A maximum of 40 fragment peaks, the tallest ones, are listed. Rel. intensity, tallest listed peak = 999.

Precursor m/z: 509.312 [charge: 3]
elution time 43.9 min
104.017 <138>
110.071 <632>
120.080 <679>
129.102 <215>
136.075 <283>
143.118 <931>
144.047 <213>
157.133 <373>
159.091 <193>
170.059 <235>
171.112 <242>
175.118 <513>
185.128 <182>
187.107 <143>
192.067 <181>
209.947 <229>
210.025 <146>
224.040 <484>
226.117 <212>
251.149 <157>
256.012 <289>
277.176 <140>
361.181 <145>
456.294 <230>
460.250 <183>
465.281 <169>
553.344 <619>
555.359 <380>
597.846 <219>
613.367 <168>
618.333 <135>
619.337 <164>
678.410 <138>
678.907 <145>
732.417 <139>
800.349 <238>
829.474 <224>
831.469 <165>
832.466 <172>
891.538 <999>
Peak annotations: 175.118 y1; 456.294 y4; 553.344 y5; 277.176 y5^2; 891.538 y8; 678.410 y12^2; 171.112 b2; 143.118 a2; 465.281 int TLLH; 110.071 immonium H; 678.907 y12^2+i
Likeliest peptide: GLTLLHPQIPPALR - 90%
Formula: C71H120N20O17 | Matched intensity: 42% | Bonds covered: 5 of 13 | Precursor neutral mass: 1524.914 Da

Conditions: Protein cleavage by trypsin. The peptides were measured on Q Exactive HF.